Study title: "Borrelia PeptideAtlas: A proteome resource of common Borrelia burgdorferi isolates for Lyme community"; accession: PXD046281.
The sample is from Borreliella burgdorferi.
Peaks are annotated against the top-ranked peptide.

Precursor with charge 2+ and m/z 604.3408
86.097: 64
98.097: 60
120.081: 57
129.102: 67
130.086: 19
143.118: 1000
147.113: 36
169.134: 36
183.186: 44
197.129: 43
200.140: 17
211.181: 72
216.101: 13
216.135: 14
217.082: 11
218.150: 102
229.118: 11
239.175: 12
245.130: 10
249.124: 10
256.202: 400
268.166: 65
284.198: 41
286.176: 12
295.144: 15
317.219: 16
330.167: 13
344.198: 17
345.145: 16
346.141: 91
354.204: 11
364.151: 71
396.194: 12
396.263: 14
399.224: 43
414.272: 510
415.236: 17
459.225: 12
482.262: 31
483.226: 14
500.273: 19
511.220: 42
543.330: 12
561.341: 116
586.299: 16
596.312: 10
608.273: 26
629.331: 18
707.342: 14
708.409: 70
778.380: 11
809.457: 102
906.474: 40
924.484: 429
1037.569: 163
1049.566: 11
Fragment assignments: {"y1": 147.113, "y5": 708.409, "y6": 809.457, "y7": 924.484, "y8": 1037.569, "b2": 284.198, "b3": 399.224, "b4": 500.273, "y1-18": 129.102, "y1-17": 130.086, "y3-17": 415.236, "y7-18": 906.474, "b4-18": 482.262, "a1": 143.118, "a2": 256.202, "int(N(deam)T)": 217.082, "int(IN(deam))": 229.118, "int(IN(deam)T)": 330.167, "imm L/I": 86.097}
Putative IDs: {"(ac)-KIN(deam)TLYERK": 0.98}
Monoisotopic mass: 1206.6608 Da | Bonds covered: 5 of 8 | Order taken from the database: L5-R8